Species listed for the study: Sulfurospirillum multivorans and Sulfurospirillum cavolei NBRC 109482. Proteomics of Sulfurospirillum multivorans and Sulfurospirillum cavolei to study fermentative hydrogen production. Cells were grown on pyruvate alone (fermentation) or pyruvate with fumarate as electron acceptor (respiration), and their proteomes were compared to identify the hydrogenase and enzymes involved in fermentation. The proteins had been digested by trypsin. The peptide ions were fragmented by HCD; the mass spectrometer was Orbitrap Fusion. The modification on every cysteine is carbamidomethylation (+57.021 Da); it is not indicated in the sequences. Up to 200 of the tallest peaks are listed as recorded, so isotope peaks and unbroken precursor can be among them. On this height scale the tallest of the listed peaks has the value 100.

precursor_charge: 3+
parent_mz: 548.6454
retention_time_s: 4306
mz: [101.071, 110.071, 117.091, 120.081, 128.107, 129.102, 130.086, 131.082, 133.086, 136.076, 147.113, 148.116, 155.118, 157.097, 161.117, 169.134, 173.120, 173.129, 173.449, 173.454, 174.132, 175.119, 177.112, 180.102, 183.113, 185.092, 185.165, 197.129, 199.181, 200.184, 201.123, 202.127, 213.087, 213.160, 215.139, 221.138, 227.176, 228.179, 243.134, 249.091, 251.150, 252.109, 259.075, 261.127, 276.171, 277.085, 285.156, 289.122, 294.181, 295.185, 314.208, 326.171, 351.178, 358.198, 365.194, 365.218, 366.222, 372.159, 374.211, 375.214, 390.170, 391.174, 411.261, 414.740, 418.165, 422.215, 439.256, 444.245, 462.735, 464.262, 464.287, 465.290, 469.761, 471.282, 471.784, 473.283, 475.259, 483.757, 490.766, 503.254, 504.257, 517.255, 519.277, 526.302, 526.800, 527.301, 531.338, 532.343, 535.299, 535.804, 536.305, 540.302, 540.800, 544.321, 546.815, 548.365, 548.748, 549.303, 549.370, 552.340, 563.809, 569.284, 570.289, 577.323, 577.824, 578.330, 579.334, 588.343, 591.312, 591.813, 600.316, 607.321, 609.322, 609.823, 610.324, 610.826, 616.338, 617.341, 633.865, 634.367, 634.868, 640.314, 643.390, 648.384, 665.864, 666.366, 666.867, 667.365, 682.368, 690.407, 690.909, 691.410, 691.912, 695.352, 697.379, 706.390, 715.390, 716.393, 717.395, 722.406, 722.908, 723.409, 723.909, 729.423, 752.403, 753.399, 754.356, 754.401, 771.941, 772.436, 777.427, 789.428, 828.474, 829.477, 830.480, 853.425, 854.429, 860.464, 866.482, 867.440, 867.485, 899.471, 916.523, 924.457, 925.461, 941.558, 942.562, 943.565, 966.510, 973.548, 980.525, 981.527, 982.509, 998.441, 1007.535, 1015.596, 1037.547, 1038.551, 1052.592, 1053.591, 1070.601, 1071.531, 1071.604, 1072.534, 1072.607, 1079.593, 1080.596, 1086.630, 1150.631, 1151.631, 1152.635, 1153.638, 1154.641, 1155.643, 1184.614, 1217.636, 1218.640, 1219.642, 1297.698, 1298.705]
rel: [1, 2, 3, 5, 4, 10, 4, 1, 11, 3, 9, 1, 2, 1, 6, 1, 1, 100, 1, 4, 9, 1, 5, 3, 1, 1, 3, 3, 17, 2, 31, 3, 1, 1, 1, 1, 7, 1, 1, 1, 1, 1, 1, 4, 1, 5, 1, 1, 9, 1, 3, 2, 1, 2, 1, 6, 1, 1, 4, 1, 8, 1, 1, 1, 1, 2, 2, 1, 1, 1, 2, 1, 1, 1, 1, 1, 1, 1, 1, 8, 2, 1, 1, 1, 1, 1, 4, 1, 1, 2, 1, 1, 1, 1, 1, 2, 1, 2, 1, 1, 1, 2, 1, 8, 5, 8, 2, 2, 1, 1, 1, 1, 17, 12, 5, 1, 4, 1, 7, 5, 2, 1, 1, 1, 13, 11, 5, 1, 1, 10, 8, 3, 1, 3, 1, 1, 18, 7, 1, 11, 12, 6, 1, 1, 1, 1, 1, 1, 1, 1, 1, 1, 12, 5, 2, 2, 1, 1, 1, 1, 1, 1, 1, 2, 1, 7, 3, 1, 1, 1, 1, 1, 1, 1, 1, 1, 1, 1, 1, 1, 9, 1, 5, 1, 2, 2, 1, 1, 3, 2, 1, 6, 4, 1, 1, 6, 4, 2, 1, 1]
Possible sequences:
- TVIIM[Oxidation]ELIHNVAFK [99%]
PTMs: oxidation on M5; Theoretical neutral mass: 1642.9116 Da; Matched intensity: 79%; Bond coverage: 13 of 13; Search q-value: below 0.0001; Source protein: ATP synthase subunit beta (atpD, A0AA86AK08); Protein's organism: Sulfurospirillum multivorans
Ions assigned:
110.071,Imm-H
120.081,Imm-F
129.102,y1-H2O
130.086,y1-NH3
147.113,y1
148.116,y1 13C
173.129,a2
174.132,a2 13C
183.113,y3²⁺
185.165,int. VI-CO
199.181,int. II-CO
200.184,int. II-CO 13C
201.123,b2
202.127,b2 13C
213.160,int. VI
215.139,int. EL-CO
227.176,int. II
228.179,int. II 13C
243.134,int. EL
249.091,int. M[Oxidation]E-CO
251.150,int. IH
252.109,int. HN
259.075,int. M[Oxidation]E-H2O
261.127,int. IM[Oxidation]
276.171,y2-H2O
277.085,int. M[Oxidation]E
285.156,int. NVA
294.181,y2
295.185,y2 13C
314.208,b3
351.178,int. HNV
358.198,y6²⁺
365.194,int. IHN
365.218,y3
366.222,y3 13C
372.159,int. IM[Oxidation]E-H2O
374.211,int. IIM[Oxidation]
375.214,int. IIM[Oxidation] 13C
390.170,int. IM[Oxidation]E
391.174,int. IM[Oxidation]E 13C
414.740,y7²⁺
422.215,int. HNVA
444.245,y11³⁺
464.262,int. IHNV
464.287,y4
465.290,y4 13C
471.282,y8²⁺
471.784,y8²⁺ 13C
473.283,int. VIIM[Oxidation]
503.254,int. IIM[Oxidation]E
504.257,int. IIM[Oxidation]E 13C
526.800,y9-H2O²⁺
527.301,y9-H2O²⁺ 13C
535.804,y9²⁺
536.305,y9²⁺ 13C
577.323,y10-CH4SO²⁺
577.824,y10-CH4SO²⁺ 13C
578.330,y5
579.334,y5 13C
600.316,y10-H2O²⁺
609.322,y10²⁺
609.823,y10²⁺ 13C
610.324,y10²⁺ 13C2
610.826,y10²⁺ 13C3
633.865,y11-CH4SO²⁺
634.367,y11-CH4SO²⁺ 13C
634.868,y11-CH4SO²⁺ 13C2
665.864,y11²⁺
666.366,y11²⁺ 13C
666.867,y11²⁺ 13C2
667.365,y11²⁺ 13C3
690.407,y12-CH4SO²⁺
690.909,y12-CH4SO²⁺ 13C
691.410,y12-CH4SO²⁺ 13C2
691.912,y12-CH4SO²⁺ 13C3
715.390,y6
716.393,y6 13C
717.395,y6 13C2
722.406,y12²⁺
722.908,y12²⁺ 13C
723.409,y12²⁺ 13C2
723.909,y12²⁺ 13C3
771.941,y13²⁺
828.474,y7
829.477,y7 13C
830.480,y7 13C2
941.558,y8
942.562,y8 13C
943.565,y8 13C2
1052.592,y9-H2O
1053.591,y9-H2O 13C
1070.601,y9
1071.604,y9 13C
1072.607,y9 13C2
1153.638,y10-CH4SO
1154.641,y10-CH4SO 13C
1155.643,y10-CH4SO 13C2
1217.636,y10
1218.640,y10 13C
1219.642,y10 13C2